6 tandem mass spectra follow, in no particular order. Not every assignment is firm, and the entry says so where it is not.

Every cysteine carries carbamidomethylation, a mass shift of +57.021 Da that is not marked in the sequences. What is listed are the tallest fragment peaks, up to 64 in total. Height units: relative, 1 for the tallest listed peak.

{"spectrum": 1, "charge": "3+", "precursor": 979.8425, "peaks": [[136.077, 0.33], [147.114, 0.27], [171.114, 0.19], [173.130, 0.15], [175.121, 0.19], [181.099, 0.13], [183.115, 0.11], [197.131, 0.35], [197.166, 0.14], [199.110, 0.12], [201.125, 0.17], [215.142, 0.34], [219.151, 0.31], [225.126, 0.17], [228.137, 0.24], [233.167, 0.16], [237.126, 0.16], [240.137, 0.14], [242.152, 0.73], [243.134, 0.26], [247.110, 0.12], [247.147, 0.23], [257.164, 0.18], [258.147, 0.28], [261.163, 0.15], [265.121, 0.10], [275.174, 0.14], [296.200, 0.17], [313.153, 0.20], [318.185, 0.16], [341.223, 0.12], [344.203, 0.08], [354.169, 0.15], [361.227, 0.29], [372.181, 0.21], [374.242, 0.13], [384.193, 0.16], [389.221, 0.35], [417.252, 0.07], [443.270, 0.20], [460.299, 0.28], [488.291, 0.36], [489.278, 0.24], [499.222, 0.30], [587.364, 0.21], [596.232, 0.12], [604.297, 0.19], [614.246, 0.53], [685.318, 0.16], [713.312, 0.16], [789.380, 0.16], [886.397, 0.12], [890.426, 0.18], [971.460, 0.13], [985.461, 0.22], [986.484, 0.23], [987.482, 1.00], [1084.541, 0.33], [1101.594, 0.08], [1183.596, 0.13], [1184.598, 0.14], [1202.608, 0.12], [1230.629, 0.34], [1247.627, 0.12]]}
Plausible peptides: no peptide assigned
Measured neutral mass: 2936.506 Da

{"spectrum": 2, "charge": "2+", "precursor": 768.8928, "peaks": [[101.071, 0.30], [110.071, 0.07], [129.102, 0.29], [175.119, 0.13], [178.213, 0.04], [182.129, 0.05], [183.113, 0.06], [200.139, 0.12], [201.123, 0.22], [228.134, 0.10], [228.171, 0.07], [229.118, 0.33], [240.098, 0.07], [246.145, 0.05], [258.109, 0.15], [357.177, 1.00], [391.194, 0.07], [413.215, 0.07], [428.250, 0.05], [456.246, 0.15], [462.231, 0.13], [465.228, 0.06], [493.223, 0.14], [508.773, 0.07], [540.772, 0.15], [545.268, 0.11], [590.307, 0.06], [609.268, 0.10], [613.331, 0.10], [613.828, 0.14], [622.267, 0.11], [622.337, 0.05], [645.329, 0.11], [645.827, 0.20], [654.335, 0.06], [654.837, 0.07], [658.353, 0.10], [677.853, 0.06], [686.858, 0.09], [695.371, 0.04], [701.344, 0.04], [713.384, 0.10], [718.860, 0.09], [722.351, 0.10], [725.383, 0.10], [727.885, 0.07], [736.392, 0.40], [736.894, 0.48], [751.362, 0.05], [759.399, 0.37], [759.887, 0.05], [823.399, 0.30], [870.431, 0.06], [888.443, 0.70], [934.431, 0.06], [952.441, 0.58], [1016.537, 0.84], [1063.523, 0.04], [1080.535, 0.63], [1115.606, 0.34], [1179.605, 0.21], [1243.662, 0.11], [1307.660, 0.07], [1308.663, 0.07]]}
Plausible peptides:
* VEQVKETLM(ox)ASER as its M+1 isotope [firm]
Mods: oxidation on M9
Molecular formula: C63H110N18O24S
Cleavages seen: 11 of 12
Measured neutral mass: 1535.771 Da (M+1 peak)
Annotated peaks:
immonium Q: 101.07
y1: 175.12
internal QV-CO: 200.14
a2: 201.12
internal QV: 228.13
internal VK: 228.17
b2: 229.12
internal EQ-H2O: 240.10
internal EQ: 258.11
b3: 357.18
y3: 391.19
a4: 428.25
b4: 456.25
y4: 462.23
y9-CH4SO(2+): 508.77
y9(2+): 540.77
y5-CH4SO: 545.27
y10(2+): 590.31
y5: 609.27
y11-CH4SO(2+): 622.34
y11-H2O(2+): 645.33
y11-NH3(2+): 645.83
y11(2+): 654.34
y11(2+) 13C: 654.84
y6-CH4SO: 658.35
y12-CH4SO(2+): 686.86
b6-H2O: 695.37
b6: 713.38
y12(2+): 718.86
y6: 722.35
precursor-CH4SO(2+): 736.39
precursor-CH4SO(2+) 13C: 736.89
y7-CH4SO: 759.40
y7: 823.40
y8-CH4SO: 888.44
y8-H2O: 934.43
y8: 952.44
y9-CH4SO: 1016.54
y9: 1080.54
y10-CH4SO: 1115.61
y10: 1179.61
y11-CH4SO: 1243.66
y11: 1307.66
y11 13C: 1308.66

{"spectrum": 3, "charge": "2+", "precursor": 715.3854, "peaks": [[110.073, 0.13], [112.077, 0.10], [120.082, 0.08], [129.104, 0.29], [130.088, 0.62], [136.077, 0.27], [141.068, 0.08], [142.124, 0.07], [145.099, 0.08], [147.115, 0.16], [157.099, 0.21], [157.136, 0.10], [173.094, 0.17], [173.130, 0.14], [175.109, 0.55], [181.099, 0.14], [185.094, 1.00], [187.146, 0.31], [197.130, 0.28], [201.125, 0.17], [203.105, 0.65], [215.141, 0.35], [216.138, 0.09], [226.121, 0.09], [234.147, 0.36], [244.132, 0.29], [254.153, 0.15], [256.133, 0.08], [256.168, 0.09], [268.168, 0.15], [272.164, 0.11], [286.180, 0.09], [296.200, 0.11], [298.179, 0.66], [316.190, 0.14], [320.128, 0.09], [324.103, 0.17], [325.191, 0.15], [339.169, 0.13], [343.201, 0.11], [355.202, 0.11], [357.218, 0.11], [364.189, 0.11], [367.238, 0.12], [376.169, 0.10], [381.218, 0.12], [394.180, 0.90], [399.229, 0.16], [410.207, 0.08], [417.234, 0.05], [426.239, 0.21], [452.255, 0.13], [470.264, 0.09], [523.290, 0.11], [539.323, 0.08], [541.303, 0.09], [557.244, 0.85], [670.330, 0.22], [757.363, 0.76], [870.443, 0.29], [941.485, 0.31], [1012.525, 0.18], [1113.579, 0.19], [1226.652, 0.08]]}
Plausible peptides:
* TTLTAAISIYCSK as its M+1 isotope [firm]
Mods: only the fixed ones
Molecular formula: C62H105N15O21S
Cleavages seen: 11 of 12
Measured neutral mass: 1428.756 Da (M+1 peak)
Annotated peaks:
y1-H2O: 129.10
y1-NH3: 130.09
immonium Y: 136.08
internal TA-CO: 145.10
y1: 147.12
internal TA: 173.09
internal IS-CO: 173.13
a2: 175.11
b2-H2O: 185.09
internal TL-CO: 187.15
internal TL-H2O: 197.13
internal IS: 201.13
b2: 203.11
internal TL: 215.14
y2-H2O: 216.14
internal TAA-H2O: 226.12
y2: 234.15
internal TAA: 244.13
internal AIS-H2O: 254.15
internal AAI: 256.17
internal LTA-H2O: 268.17
internal AIS: 272.16
internal LTA: 286.18
b3-H2O: 298.18
b3: 316.19
internal YC: 324.10
internal AAIS: 343.20
internal LTAA: 357.22
internal SIY: 364.19
y3-H2O: 376.17
y3: 394.18
b4-H2O: 399.23
b5-H2O: 470.26
b6-H2O: 541.30
y4: 557.24
y5: 670.33
y6: 757.36
y7: 870.44
y8: 941.49
y9: 1012.53
y10: 1113.58
y11: 1226.65

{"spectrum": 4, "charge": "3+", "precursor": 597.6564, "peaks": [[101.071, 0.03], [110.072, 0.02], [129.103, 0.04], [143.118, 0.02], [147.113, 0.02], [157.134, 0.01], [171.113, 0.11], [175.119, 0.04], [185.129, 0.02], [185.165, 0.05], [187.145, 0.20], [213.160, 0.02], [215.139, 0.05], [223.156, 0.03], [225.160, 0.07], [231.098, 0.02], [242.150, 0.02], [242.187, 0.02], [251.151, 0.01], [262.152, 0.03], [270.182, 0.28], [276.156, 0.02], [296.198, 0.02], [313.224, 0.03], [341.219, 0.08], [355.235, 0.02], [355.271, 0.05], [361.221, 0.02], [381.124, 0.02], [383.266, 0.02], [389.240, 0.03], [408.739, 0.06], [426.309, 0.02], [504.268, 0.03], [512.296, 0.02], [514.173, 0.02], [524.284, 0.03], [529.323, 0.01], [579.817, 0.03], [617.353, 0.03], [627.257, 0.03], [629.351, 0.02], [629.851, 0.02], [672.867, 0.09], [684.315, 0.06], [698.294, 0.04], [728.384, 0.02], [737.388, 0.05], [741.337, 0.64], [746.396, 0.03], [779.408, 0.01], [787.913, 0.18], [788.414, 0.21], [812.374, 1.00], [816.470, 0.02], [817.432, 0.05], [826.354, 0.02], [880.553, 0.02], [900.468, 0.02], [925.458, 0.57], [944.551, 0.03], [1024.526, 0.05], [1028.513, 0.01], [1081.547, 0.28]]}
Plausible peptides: none found
Measured neutral mass: 1789.947 Da

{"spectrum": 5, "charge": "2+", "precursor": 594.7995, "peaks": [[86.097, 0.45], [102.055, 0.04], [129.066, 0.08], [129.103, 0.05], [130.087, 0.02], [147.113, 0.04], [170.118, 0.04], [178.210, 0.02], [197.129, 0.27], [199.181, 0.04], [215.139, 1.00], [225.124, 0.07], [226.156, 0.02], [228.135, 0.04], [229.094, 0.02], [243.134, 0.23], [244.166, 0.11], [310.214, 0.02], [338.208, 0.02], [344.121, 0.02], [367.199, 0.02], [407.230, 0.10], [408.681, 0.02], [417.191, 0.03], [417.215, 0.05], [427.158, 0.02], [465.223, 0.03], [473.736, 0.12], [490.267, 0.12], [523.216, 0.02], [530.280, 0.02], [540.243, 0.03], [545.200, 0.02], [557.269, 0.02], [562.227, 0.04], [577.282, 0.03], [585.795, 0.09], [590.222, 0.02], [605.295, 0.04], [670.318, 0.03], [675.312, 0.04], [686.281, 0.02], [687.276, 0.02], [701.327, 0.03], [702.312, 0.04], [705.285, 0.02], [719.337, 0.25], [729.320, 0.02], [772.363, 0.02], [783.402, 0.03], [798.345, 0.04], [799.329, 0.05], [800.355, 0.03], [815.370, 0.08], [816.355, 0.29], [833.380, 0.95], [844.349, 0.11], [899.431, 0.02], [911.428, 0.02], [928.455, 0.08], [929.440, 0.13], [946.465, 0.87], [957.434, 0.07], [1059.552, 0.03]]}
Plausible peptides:
* EIIKY(ph)VTN(deam)K [firm]
Mods: phosphorylation on Y5 and deamidation on N8
Molecular formula: C51H86N11O19P
Cleavages seen: 5 of 8
Measured neutral mass: 1187.584 Da
Annotated peaks:
immonium L/I: 86.10
a1: 102.06
y1-H2O: 129.10
y1-NH3: 130.09
y1: 147.11
a2: 215.14
b2-H2O: 225.12
b2: 243.13
b3-H2O: 338.21
y6-NH3(2+): 408.68
y6(2+): 417.19
y7-NH3(2+): 465.22
y7(2+): 473.74
y8(2+): 530.28
precursor-H2O(2+): 585.80
y5-H2O: 687.28
y5: 705.29
y6-H2O: 815.37
y6-NH3: 816.36
y6: 833.38
y7-H2O: 928.46
y7-NH3: 929.44
y7: 946.47
y8: 1059.55

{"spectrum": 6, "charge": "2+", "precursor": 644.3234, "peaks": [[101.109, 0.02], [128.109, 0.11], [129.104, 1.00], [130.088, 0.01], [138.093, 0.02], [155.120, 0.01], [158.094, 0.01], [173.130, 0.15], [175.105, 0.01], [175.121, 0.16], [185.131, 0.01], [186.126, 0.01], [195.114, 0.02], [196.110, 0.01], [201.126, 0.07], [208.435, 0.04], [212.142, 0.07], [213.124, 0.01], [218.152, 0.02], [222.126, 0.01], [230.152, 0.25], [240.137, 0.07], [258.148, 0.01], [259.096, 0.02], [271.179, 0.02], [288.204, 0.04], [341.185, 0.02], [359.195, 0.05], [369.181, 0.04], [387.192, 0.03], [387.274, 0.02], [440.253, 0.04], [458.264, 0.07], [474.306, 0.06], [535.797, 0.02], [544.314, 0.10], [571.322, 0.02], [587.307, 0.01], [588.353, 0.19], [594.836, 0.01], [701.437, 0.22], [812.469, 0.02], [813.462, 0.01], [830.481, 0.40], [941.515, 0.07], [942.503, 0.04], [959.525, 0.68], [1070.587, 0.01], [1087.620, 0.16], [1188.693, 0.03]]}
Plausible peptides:
* (ac)-KSTVT(ph)FDVLR [firm]
Mods: acetylation on the N-terminus and phosphorylation on T5
Molecular formula: C54H91N14O20P
Cleavages seen: 6 of 9
Measured neutral mass: 1286.632 Da
Annotated peaks:
immonium K: 101.11
y1-NH3: 158.09
y1: 175.12
a2: 230.15
b2-H2O: 240.14
b2: 258.15
y2-NH3: 271.18
y2: 288.20
b3-H2O: 341.19
b3: 359.20
y3: 387.27
b4-H2O: 440.25
b4: 458.26

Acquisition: Origin (species): Borreliella burgdorferi. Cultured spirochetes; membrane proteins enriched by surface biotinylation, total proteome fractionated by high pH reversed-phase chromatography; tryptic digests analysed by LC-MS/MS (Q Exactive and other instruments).